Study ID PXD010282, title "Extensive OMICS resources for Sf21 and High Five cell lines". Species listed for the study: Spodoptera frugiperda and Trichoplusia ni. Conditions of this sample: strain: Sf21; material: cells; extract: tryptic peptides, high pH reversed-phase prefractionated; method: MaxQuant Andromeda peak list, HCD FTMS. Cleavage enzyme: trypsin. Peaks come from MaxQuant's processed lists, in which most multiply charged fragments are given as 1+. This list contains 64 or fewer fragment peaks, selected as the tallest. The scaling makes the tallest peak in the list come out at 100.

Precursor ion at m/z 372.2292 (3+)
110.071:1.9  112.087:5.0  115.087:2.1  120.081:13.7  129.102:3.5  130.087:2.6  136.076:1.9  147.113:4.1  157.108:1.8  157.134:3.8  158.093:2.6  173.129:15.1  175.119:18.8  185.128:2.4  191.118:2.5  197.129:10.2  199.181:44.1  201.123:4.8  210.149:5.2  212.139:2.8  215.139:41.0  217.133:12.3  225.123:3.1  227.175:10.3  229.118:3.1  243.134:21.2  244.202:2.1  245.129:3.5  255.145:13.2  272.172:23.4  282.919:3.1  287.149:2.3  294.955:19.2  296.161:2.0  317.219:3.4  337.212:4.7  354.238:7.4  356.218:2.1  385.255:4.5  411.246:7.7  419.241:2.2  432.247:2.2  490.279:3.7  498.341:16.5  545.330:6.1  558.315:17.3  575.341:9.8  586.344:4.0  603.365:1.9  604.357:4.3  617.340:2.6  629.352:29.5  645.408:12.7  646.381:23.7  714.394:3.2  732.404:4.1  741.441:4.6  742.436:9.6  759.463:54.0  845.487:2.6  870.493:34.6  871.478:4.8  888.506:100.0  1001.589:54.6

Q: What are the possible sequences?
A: LIELAFRPR
How sure: 99%

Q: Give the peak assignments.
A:
112.087  imm. R-NH3
120.081  imm. F
157.108  y(1)-H2O
157.134  internal LA-CO
158.093  y(1)-NH3
175.119  y(1)
185.128  internal LA
199.181  a(2)
215.139  internal IE-CO
225.123  internal IE-H2O
227.175  b(2)
243.134  internal IE
255.145  y(2)-NH3
272.172  y(2)
356.218  b(3)
411.246  y(3)-NH3
558.315  y(4)-NH3
575.341  y(4)
629.352  y(5)-NH3
646.381  y(5)
742.436  y(6)-NH3
759.463  y(6)
870.493  y(7)-H2O
871.478  y(7)-NH3
888.506  y(7)
1001.589  y(8)

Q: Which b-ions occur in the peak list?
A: b2 and b3.

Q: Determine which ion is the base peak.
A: The peak at m/z 888.506 belongs to y(7), i.e. the last 7 residues (ELAFRPR), charge 1+.

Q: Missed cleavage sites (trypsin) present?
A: No, none.

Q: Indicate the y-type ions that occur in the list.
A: y1, y2, y4, y5, y6, y7 and y8.